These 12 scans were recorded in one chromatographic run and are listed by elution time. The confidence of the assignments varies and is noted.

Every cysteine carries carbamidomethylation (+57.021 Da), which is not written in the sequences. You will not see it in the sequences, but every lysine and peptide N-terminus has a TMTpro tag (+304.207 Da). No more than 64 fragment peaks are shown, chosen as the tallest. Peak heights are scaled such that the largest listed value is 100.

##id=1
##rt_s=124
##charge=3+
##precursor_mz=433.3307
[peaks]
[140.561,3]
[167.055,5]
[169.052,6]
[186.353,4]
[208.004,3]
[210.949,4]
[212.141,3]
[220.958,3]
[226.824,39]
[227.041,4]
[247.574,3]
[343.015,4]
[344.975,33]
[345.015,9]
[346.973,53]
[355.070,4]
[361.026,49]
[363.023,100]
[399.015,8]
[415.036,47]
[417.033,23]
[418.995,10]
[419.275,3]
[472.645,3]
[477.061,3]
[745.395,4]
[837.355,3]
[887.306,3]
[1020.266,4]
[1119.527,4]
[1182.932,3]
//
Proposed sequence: unassigned

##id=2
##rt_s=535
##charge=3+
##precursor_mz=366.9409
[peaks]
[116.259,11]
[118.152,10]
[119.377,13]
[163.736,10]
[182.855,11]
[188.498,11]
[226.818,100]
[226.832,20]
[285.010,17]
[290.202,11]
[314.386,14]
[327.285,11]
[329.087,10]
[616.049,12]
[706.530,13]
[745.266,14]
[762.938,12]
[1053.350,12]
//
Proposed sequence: no confident match

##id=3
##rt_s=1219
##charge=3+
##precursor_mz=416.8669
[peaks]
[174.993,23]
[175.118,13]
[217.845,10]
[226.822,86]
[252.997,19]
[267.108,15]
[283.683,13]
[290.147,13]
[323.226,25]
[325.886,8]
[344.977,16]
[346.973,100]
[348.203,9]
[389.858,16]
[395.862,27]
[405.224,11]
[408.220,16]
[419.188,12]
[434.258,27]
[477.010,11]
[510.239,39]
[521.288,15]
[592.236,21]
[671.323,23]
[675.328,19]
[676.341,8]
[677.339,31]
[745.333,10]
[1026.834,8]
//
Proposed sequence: no peptide assigned

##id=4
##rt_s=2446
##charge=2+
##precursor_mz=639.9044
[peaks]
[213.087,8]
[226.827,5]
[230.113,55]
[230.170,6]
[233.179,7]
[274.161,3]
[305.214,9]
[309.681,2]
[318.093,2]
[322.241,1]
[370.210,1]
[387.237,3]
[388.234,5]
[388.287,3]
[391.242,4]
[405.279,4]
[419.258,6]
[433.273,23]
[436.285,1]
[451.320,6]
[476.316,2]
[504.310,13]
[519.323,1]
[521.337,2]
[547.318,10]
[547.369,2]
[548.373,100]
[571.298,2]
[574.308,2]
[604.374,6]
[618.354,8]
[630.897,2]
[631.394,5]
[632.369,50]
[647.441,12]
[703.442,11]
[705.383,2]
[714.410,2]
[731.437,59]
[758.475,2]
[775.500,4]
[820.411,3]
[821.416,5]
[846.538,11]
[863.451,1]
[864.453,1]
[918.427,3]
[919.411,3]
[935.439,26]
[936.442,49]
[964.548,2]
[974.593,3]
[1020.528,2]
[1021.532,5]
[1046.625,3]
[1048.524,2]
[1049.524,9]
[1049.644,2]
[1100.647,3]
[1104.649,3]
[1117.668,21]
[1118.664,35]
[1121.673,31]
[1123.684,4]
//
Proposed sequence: no reliable match

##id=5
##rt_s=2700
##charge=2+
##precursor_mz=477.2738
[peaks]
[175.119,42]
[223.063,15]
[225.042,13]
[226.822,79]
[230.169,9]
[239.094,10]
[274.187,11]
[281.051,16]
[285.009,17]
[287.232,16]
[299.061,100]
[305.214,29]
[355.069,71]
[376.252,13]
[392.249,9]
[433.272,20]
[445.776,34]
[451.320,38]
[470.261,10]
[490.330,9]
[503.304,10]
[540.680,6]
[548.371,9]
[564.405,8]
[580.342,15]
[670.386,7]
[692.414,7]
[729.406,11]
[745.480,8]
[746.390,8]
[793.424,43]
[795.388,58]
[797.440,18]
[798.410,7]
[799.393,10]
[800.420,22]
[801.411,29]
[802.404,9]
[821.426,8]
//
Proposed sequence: none found

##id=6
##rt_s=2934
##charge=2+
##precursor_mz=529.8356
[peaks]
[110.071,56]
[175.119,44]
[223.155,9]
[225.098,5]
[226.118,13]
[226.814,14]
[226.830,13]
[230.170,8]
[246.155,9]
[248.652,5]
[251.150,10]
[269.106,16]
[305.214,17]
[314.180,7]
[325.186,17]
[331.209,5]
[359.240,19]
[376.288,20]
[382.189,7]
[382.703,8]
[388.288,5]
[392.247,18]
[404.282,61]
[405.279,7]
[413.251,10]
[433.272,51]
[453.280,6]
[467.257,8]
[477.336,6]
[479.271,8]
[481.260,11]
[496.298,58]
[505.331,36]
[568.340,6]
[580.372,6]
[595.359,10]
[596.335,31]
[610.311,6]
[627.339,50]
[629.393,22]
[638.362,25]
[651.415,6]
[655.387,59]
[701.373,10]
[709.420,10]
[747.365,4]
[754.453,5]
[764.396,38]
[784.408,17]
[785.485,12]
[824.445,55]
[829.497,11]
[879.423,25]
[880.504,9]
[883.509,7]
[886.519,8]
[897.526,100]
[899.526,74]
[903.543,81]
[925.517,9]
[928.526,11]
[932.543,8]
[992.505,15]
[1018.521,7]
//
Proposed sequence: VPQVGVR
Confidence: 50%
Alternatives: -
Peaks accounted for: 175.119 [y1 +R] | 331.209 [y3 +GV] | 655.387 [y6 +PQV] | 404.282 [b1 +V] | 629.393 [b3 +PQ] | 785.485 [b5 +VG] | 314.180 [y3-NH3] | 413.251 [y4-NH3] | 638.362 [y6-NH3] | 376.288 [a1] | 305.214 [cleaved tag]

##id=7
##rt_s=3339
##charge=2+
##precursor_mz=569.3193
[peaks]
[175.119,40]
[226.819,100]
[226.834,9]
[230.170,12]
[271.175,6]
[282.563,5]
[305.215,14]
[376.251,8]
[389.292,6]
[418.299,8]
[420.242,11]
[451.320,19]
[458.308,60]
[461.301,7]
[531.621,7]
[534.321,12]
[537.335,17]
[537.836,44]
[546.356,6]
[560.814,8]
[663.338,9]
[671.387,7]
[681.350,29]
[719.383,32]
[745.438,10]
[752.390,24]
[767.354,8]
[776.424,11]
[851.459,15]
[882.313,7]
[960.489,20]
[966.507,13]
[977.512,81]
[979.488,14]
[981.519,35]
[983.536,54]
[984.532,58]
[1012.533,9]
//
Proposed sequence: no reliable match

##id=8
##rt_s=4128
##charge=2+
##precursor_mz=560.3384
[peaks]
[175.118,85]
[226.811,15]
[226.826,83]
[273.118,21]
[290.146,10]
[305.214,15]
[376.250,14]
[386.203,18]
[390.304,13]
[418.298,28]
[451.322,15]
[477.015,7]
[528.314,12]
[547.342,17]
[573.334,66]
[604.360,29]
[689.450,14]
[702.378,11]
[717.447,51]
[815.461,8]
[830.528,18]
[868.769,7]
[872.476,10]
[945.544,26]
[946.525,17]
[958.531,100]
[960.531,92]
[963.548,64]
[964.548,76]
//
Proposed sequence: LEGILDR
Confidence: 95%
Alternatives: -
Intensity explained: 45%
Bond coverage: 6 of 6
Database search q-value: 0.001
Source protein: Phosphoenolpyruvate synthase (ppsA, Q6MIK2)
Organism: Bdellovibrio bacteriovorus
Peaks accounted for: 175.118 [y1 +R] | 290.146 [y2 +D] | 573.334 [y5 +GIL] | 702.378 [y6 +E] | 418.298 [b1 +L] | 547.342 [b2 +E] | 604.360 [b3 +G] | 717.447 [b4 +I] | 830.528 [b5 +L] | 945.544 [b6 +D] | 273.118 [y2-NH3] | 386.203 [y3-NH3] | 390.304 [a1] | 689.450 [a4] | 305.214 [cleaved tag]

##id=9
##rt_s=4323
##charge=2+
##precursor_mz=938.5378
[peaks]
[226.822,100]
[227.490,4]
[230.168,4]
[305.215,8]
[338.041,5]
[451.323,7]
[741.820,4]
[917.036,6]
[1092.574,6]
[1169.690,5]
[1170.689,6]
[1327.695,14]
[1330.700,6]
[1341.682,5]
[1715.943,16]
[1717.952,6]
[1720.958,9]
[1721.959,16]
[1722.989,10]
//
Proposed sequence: no peptide assigned

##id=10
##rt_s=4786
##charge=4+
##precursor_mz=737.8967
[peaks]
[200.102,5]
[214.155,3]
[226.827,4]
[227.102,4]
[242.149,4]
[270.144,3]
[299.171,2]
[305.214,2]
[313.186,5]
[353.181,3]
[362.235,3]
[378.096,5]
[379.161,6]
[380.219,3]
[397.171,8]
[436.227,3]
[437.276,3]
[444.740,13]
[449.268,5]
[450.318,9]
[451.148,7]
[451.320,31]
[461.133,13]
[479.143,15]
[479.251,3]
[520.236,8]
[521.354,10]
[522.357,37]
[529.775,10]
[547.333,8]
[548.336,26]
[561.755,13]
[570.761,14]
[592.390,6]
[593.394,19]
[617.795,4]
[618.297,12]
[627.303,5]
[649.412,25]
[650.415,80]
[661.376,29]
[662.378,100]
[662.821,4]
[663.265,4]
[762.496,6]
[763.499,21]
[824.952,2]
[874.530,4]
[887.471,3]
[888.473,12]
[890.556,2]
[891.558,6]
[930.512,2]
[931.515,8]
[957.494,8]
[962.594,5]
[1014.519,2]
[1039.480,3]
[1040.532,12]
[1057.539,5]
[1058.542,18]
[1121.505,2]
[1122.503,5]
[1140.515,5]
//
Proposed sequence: none found

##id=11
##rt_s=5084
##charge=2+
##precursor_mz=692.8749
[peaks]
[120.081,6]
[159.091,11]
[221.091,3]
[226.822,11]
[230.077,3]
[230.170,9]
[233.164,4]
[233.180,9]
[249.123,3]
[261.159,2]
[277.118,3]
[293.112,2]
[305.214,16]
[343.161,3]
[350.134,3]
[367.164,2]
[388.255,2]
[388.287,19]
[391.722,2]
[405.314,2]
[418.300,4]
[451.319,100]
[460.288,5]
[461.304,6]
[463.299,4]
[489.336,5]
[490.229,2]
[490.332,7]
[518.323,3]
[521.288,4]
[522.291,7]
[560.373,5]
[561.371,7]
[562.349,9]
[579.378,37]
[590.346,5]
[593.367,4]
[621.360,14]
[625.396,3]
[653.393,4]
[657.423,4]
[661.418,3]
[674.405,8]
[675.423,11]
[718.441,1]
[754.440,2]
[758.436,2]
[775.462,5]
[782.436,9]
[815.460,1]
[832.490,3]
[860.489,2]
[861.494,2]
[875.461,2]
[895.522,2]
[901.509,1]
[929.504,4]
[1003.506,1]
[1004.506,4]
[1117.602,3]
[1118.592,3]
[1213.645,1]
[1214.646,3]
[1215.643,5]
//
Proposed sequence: unassigned

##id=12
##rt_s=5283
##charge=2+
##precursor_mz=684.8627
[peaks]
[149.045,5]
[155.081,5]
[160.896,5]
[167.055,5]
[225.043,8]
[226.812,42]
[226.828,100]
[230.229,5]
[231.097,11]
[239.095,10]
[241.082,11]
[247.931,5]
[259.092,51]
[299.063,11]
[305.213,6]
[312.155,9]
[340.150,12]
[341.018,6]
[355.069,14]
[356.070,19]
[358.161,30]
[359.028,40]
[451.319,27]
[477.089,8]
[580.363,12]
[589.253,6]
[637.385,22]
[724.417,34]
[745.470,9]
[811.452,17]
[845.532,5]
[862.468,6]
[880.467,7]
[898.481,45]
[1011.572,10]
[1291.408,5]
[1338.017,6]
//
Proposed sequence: not identified

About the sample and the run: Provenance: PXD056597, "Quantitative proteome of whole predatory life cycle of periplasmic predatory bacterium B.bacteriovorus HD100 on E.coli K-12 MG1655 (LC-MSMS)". The sample comes from Bdellovibrio bacteriovorus HD100. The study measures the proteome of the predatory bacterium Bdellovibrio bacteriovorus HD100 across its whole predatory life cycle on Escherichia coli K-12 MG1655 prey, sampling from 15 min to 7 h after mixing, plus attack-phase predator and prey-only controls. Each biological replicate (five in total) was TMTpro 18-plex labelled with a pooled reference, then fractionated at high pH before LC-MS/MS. Experimental condition: strain: HD100 and K-12 MG1655; material: cell pellet; genotype: wild type; medium: Ca/HEPES buffer. The digesting enzyme was trypsin. Spectra from Orbitrap Fusion Lumos.